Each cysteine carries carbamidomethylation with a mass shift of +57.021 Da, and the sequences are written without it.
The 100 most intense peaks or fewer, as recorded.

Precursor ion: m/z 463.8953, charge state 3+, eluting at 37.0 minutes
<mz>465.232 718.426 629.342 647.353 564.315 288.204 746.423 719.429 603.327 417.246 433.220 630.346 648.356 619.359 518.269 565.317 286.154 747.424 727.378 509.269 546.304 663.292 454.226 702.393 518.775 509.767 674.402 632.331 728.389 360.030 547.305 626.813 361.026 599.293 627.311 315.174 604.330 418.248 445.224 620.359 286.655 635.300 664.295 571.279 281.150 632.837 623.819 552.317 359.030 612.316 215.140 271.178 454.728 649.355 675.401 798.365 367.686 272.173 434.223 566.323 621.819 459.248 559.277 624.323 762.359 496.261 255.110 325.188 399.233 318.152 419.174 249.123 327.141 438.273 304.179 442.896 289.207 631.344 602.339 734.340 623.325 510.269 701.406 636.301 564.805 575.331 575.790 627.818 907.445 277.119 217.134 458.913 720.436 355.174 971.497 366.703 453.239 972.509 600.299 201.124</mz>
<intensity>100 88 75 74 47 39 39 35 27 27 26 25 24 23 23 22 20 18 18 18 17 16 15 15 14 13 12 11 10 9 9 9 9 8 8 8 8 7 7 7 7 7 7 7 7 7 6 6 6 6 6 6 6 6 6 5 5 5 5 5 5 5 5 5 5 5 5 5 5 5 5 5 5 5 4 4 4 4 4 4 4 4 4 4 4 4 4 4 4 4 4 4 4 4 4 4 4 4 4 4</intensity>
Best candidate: M[Oxidation]DRPFYFEIR (99%)
Calculated monoisotopic mass: 1388.6547 Da; Mass error: +6.7 ppm; Bond coverage: 6 of 9; From protein: Alaserpin isoform X8 (LOC113511617, A0ABM3MM22); Taxon: Galleria mellonella; Residues the ladder does not order: D2-R3, P4-F5, I9-R10
Peak identities:
m/z 288.204: y(2)
m/z 417.246: y(3)
m/z 564.315: y(4)
m/z 727.378: y(5)
m/z 971.497: y(7)
m/z 621.819: y(9)²⁺
m/z 419.174: b(3)
m/z 663.292: b(5)
m/z 271.178: y(2)-NH3
m/z 399.233: y(3)-H2O
m/z 546.304: y(4)-H2O
m/z 355.174: b(3)-CH4SO
m/z 599.293: b(5)-CH4SO
m/z 762.359: b(6)-CH4SO
m/z 635.300: a(5)
m/z 289.207: y(2) iso1
m/z 418.248: y(3) iso1
m/z 547.305: y(4)-H2O iso1
m/z 565.317: y(4) iso1
m/z 566.323: y(4) iso2
m/z 600.299: b(5)-CH4SO iso1
m/z 636.301: a(5) iso1
m/z 664.295: b(5) iso1
m/z 972.509: y(7) iso1

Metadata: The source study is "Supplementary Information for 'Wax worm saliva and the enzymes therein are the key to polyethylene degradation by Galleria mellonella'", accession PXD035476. The sample was taken from Galleria mellonella. Experimental condition: material: saliva; time: larva; medium: beeswax. The protease used was trypsin. Instrument: Q Exactive HF.